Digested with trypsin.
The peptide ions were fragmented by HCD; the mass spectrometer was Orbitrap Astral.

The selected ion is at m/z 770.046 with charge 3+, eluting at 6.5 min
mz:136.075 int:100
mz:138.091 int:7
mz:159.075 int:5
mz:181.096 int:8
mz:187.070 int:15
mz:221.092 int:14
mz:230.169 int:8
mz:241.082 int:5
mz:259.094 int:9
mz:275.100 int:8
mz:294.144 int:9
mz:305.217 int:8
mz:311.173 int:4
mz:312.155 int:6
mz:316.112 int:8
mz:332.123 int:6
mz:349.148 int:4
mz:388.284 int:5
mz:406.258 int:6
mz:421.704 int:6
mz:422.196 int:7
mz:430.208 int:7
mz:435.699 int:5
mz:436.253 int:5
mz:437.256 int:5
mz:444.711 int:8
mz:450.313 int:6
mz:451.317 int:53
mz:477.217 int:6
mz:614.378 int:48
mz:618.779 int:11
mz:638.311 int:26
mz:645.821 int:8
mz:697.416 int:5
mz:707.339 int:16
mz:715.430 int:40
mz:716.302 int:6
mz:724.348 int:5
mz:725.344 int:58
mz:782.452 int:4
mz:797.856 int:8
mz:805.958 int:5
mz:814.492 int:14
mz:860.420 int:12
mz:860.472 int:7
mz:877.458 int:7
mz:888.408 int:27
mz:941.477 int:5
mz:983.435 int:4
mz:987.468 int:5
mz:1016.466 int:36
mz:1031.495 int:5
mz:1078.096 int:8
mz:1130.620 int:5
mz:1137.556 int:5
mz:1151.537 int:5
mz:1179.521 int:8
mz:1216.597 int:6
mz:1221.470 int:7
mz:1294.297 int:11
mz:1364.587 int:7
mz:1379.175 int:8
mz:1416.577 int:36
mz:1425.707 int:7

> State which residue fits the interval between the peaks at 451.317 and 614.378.
The two peaks differ by 163.061; this matches tyrosine (Y), residue mass 163.063.

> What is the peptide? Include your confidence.
[+304.2071]-MSDSYQYGEEVTYK[+304.2071] (0.99)

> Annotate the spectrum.
451.32: y1; 614.38: y2; 715.43: y3; 814.49: y4; 436.25: b1; 638.31: b3; 725.34: b4; 888.41: b5; 1016.47: b6; 1179.52: b7; 697.42: y3-H2O; 707.34: b4-H2O; 1151.54: a7; 159.08: internal-GE-CO; 187.07: internal-GE; 221.09: internal-YG; 316.11: internal-GEE; 349.15: internal-QYG; 136.08: Imm-Y

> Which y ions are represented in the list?
y1, y2, y3 and y4.

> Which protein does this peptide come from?
Complement factor H (CFH, P08603), residues 945 to 958.

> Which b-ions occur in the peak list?
b1, b3, b4, b5, b6 and b7.

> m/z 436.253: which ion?
The m/z 436.253 peak is b1, meaning the first residue (M), charge 1+.